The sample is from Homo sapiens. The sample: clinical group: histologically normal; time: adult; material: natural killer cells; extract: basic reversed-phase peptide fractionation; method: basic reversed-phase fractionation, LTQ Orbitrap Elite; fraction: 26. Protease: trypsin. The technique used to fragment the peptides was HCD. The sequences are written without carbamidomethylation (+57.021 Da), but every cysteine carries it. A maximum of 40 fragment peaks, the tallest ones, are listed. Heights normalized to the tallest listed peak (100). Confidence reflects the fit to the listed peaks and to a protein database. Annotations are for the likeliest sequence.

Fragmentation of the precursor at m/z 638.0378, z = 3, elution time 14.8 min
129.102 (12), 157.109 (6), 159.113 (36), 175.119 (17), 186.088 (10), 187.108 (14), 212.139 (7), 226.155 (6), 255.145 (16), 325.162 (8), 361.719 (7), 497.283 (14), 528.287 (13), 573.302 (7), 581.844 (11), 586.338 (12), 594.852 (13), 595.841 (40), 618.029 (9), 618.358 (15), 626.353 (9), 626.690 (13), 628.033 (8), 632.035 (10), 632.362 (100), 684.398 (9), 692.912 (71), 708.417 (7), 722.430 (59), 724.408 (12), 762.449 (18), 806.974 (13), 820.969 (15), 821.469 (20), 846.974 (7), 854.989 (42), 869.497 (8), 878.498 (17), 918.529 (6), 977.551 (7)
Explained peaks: y1-18 (157.109) | a2 (159.113) | y1 (175.119) | int(GQ) (186.088) | b2 (187.108) | int(PK) (226.155) | y2-17 (255.145) | y6^2 (361.719) | y4 (497.283) | b5 (528.287) | y11-17^2 (586.338) | y11^2 (594.852) | b12^2 (595.841) | prec-18^3 (632.035) | prec-17^3 (632.362) | y13-17^2 (684.398) | y13^2 (692.912) | b14^2 (708.417) | y6 (722.430) | b7 (724.408) | y14-17^2 (762.449) | b16^2 (820.969) | b8 (821.469) | y16-17^2 (854.989) | b17^2 (869.497) | y8-17 (918.529) | b10 (977.551)
Top hit: SVGQRPVPGVGRPKPQPR [very strong, 99%]
Modifications: none | Formula: C83H142N30O22 | Calculated monoisotopic mass: 1911.0915 Da | Organism: Homo sapiens | Neutral mass: 1911.092 Da